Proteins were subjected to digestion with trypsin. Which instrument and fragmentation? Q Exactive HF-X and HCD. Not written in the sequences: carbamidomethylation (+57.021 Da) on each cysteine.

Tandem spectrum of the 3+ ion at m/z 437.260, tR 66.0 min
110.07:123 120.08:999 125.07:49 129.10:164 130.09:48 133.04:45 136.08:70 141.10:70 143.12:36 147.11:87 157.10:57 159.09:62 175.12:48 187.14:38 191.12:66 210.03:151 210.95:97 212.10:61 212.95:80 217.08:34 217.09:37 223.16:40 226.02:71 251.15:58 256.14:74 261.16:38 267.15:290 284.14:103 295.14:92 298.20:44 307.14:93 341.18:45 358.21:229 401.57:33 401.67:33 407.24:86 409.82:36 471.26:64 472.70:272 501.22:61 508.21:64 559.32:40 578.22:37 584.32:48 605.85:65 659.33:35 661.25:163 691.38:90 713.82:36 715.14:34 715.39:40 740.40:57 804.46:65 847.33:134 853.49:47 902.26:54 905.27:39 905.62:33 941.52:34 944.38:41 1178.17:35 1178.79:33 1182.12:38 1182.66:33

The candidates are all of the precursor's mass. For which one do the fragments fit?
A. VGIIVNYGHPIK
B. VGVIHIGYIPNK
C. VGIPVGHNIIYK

Best fit: B

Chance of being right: 99%
Peak identities: 147.11 y1 | 261.16 y2 | 358.21 y3 | 691.38 y6 | 804.46 y7 | 941.52 y8 | 471.26 y8++ | 605.85 y11++ | 157.10 b2 | 130.09 y1-NH3 | 341.18 y3-NH3 | 129.10 a2 | 407.24 internal GVIH | 110.07 imm. H | 136.08 imm. Y